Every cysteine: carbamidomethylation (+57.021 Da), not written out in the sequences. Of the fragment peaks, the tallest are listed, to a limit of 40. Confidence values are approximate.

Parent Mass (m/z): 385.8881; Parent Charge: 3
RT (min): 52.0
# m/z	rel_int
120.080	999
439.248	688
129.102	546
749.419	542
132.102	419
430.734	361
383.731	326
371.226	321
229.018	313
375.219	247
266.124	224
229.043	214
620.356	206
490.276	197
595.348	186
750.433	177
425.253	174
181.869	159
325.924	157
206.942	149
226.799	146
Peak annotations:
* 132.102 = y1 +L
* 371.226 = b3 +KEL
* 375.219 = b6++ +LQH
* 439.248 = b7++ +Q
* 595.348 = b5-NH3
* 430.734 = b7-NH3++
* 266.124 = internal QH
* 120.080 = immonium F
Assignment: KELLQHQFL
Confidence: near certain, 99%
Modified residues: none; Chemical formula: C54H86N14O14; Calculated monoisotopic mass: 1154.6448 Da; Precursor error: -2.0 ppm; Explained intensity: 51%; Backbone bonds with an ion: 4 of 8; From protein: Serine/threonine-protein kinase PAK 1 (PAK1, Q13153); Measured neutral mass: 1154.642 Da; Stretches of unproven order: K1-L3, L4-H6

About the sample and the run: This one is from Homo sapiens. Sample details: material: frontal cortex; clinical group: Alzheimer's disease. Digestion protease: Lys-N. Acquisition details: instrument Orbitrap Eclipse, fragmentation HCD.